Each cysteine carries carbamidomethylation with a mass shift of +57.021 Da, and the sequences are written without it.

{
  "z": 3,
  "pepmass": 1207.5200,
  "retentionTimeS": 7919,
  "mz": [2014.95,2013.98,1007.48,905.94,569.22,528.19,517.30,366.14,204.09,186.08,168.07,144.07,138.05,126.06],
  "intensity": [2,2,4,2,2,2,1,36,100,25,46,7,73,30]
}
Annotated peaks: nothing assigned
ID: unknown
Neutral mass: 3619.538 Da

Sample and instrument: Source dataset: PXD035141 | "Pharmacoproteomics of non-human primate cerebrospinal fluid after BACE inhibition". The sample was sourced from Macaca mulatta. Recorded for this sample: material: cerebrospinal fluid. Proteins were proteolysed with trypsin. Acquisition details: instrument Q Exactive, fragmentation HCD.